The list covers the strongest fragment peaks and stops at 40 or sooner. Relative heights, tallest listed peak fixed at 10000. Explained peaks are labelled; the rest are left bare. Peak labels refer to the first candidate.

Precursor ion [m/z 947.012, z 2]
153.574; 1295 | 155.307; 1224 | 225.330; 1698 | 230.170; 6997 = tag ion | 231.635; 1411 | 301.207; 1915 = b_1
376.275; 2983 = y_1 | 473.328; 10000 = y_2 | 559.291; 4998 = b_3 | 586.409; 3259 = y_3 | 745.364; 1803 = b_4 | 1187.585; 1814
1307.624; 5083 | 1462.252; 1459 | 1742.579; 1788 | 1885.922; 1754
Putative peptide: [+229.1629]-AEEWGQYVDLPK[+229.1629] (very strong, 99%)
Molecular formula: C82[13C]8H135N17[15N]2O25; Calculated monoisotopic mass: 1892.0086 Da; Intensity explained: 65%; Bond coverage: 6 of 11; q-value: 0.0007; Taxon: Homo sapiens; Observed mass: 1892.009 Da; Termini: one end was not made by the enzyme; Order taken from the database: G5-D9

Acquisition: In terms of species, the sample is from Homo sapiens. Sample details: material: lysate mix of HEK293, K-562, HepG2 cells and placenta; method: kinobeads pull-down, TMT labelled. The proteins underwent trypsin digestion.